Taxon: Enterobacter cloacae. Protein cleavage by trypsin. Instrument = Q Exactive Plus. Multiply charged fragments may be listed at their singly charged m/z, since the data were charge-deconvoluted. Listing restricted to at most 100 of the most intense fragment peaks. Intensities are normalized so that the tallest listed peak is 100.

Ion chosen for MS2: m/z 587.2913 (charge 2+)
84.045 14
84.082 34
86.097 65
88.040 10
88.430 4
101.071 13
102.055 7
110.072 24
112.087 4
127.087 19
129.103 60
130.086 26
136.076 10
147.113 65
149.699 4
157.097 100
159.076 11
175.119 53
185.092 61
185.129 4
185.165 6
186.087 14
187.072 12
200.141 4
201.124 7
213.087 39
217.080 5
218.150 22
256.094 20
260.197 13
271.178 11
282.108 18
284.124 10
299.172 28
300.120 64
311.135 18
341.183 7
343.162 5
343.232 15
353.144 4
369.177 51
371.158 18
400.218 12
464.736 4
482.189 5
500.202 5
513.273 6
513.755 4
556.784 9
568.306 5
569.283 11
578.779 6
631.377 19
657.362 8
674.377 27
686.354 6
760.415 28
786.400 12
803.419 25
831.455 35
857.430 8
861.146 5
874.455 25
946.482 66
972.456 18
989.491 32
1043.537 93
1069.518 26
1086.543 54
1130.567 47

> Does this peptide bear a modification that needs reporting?
Modifications to report: none.

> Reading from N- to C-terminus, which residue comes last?
R, arginine.

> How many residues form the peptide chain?
11 residues in total.

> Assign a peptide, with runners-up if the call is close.
  SPDATDTLPTR	0.99

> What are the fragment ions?
175.119  y1
803.419  y7
874.455  y8
989.491  y9
1086.543  y10
185.092  b2
300.120  b3
371.158  b4
786.400  y7-17
857.430  y8-17
972.456  y9-17
1069.518  y10-17
282.108  b3-18
353.144  b4-18
157.097  a2
343.162  a4
578.779  prec-17^2
284.124  int PDA
500.202  int PDATD
86.097  immonium L/I
88.040  immonium D
112.087  immonium R-17

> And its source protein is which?
Sensor protein QseC (qseC, A0A7H8UEA6), residues 200 to 210.

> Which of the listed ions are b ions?
b2, b3 and b4.